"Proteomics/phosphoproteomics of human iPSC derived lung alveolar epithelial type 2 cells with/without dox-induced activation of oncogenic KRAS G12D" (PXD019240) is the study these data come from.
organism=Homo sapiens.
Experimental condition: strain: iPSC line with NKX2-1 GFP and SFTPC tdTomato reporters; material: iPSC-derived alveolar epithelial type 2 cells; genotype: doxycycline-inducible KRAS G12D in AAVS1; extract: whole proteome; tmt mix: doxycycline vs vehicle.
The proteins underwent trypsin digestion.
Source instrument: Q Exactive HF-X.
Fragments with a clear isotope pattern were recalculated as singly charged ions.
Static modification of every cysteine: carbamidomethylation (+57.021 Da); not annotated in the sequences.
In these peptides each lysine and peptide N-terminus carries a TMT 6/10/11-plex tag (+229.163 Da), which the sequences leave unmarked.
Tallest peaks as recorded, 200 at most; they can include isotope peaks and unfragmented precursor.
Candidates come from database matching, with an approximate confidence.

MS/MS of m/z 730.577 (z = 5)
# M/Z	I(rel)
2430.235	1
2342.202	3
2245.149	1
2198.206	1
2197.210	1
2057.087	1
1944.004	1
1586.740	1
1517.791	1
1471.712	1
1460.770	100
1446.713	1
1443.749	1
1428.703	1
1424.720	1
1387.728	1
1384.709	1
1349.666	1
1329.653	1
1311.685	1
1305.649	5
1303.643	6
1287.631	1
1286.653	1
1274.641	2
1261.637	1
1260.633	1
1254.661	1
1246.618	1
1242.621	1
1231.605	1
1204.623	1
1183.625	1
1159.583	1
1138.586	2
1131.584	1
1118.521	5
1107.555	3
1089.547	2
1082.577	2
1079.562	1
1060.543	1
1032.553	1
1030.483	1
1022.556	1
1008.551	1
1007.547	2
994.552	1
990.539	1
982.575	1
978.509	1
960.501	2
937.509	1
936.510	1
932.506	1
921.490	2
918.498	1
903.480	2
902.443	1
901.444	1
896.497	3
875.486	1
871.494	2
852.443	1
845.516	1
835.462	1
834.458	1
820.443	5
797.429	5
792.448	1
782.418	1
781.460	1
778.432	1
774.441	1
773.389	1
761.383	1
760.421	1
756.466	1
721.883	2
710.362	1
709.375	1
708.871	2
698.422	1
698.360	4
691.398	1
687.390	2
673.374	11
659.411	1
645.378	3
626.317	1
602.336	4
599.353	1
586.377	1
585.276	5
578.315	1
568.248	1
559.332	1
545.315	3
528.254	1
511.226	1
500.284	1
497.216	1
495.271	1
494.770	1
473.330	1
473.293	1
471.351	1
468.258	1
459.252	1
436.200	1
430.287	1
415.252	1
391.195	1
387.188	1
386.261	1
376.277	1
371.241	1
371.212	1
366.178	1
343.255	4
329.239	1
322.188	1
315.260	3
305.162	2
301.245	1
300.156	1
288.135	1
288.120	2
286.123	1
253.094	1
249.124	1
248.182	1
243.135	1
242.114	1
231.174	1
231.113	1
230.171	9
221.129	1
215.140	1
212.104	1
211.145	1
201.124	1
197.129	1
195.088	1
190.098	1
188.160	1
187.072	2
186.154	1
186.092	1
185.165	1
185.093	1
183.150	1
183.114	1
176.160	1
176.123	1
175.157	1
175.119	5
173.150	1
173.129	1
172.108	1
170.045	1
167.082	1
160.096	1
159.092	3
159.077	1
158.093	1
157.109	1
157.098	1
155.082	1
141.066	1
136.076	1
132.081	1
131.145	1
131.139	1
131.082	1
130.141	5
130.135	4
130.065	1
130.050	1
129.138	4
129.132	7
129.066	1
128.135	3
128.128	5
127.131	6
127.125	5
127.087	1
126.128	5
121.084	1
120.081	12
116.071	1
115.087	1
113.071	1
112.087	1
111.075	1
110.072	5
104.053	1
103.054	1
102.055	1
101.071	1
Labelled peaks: y1 +R 175.12, y3 +SE 391.20, y4 +H 528.25, y5 +G 585.28, y6 +L 698.36, y7 +V 797.43, y8 +V 896.50, y9 +W 1082.58, y10 +T 1183.63, y11 +A 1254.66, y12 +G 1311.69, y13 +C 1471.71, y14 +D 1586.74, y15 +K 1944.00, y16 +I 2057.09, y18 +GM 2245.15, y19 +P 2342.20, b1 +V 329.24, b2 +T 430.29, b3 +N[+0.9840] 545.32, b4 +G 602.34, b5 +A 673.37, b6 +F 820.44, b7 +T 921.49, b8 +G 978.51, b9 +E 1107.56, y1-H2O 157.11, y1-NH3 158.09, y4-NH3 511.23, y5-NH3 568.25, b7-H2O 903.48, b8-H2O 960.50, b13-H2O 1443.75, a1 301.25, a5 645.38, a6 792.45, a9 1079.56, SPG internal 242.11, PGM internal 286.12, TGE internal 288.12, GEI internal 300.16, GEIS internal 387.19, IKD internal 586.38, GMIK internal 659.41, PGMIK internal 756.47, PGMIKD internal 871.49, immonium E 102.06, immonium M 104.05, immonium H 110.07, immonium R-NH3 112.09, immonium F 120.08, immonium W 159.09, cleaved tag 230.17, reporter ion 126.13, reporter ion 127.13, reporter ion 127.13, reporter ion 128.13, reporter ion 128.14, reporter ion 129.13, reporter ion 129.14, reporter ion 130.14, reporter ion 130.14, reporter ion 131.14, reporter ion 131.15, immonium H M+1 111.08, immonium F M+1 121.08, immonium W M+1 160.10, y1 M+1 176.12, cleaved tag M+1 231.17
Potential peptides:
* VTN[+0.9840]GAFTGEISPGMIKDCGATWVVLGHSER (0.98)
PTMs: deamidation on N3
Intensity explained: 45%
Bonds covered: 26 of 29
Protein: Triosephosphate isomerase (TPI1, P60174)
Residues: 70-99
Precursor neutral mass: 3647.849 Da